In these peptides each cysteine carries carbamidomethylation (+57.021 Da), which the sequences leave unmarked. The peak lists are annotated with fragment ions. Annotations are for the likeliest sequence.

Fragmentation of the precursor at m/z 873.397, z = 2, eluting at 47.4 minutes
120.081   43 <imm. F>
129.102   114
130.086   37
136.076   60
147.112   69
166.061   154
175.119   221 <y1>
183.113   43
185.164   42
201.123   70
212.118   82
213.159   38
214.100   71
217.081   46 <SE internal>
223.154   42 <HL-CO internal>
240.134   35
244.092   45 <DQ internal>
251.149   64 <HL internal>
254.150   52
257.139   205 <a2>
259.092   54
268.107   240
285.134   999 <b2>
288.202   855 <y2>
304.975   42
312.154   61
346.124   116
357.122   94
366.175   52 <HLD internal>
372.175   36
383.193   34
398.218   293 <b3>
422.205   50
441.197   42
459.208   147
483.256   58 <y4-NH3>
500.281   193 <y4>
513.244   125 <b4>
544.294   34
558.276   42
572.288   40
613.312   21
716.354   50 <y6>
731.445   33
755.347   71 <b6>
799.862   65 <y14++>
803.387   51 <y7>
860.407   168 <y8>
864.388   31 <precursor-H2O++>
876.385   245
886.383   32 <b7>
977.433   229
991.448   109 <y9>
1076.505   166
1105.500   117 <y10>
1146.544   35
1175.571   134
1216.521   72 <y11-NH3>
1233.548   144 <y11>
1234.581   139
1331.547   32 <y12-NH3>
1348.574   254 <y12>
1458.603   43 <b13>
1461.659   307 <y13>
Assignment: FHLDQNMGSSEPDLR
Confidence: secure
PTMs: none | Elemental formula: C73H112N22O26S | Monoisotopic mass: 1744.7839 Da | Share of listed intensity explained: 62% | Cleavages seen: 12 of 14 | Protein: Protein WWC2 (Wwc2, Q6NXJ0) | Location: 253-267 | Organism: Mus musculus | Observed mass: 1744.779 Da
Apparently also in the isolation window: LSEEIVVTPNQDSGMK [z=2] - y1 147.112, b2 201.123, y4 422.205, b4 459.208, b5 572.288, y8 876.385, y9 977.433, y10 1076.505, y11 1175.571

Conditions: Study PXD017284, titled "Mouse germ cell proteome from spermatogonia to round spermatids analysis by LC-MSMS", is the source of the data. Sample species: Mus musculus. Experimental condition: material: male germ cells; time: round spermatids; fraction: fraction 1. The protease here was trypsin. Instrument: Q Exactive HF (fragmentation by HCD).